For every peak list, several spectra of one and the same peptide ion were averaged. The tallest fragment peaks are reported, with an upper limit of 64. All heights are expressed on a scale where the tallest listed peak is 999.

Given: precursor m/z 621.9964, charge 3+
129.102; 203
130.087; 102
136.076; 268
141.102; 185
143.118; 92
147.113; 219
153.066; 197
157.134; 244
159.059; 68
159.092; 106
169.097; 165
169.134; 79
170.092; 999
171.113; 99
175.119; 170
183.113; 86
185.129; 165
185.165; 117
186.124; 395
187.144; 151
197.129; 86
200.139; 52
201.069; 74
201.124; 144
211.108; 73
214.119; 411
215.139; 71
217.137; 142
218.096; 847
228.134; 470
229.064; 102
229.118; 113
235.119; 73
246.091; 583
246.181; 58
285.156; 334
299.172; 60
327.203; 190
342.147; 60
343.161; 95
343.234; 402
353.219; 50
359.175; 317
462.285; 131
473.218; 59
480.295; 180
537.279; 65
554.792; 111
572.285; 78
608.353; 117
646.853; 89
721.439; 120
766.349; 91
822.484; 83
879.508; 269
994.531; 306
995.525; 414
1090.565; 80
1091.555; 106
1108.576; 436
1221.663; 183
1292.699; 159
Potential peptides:
1. NMINVALNN(deam)GTLQHPVK	high
Elemental formula: C80H134N24O25S; Calculated monoisotopic mass: 1862.9673 Da; Bonds covered: 15 of 16; Taxon: Escherichia coli; Order not shown by the fragments: N1-M2
Marked peaks:
y1	147.113
y2	246.181
y3	343.234
y4	480.295
y5	608.353
y6	721.439
y7	822.484
y8	879.508
y9	994.531
y10	1108.576
y10++	554.792
y11	1221.663
y12	1292.699
y12++	646.853
b2	246.091
b3	359.175
b4	473.218
b5	572.285
y1-H2O	129.102
y1-NH3	130.087
y4-H2O	462.285
y10-H2O	1090.565
y10-NH3	1091.555
b2-NH3	229.064
b3-NH3	342.147
a2	218.096
internal VA-CO	143.118
internal AL-CO	157.134
internal PV-CO	169.134
internal VA	171.113
internal AL	185.129
internal NV-CO	186.124
internal TL-CO	187.144
internal PV	197.129
internal IN-CO	200.139
internal NV	214.119
internal TL	215.139
internal IN	228.134
internal HP	235.119
internal NVA	285.156
internal ALN	299.172
internal INV	327.203
internal LNN(deam)	343.161

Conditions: The sample comes from Escherichia coli. The data were collected using HCD fragmentation.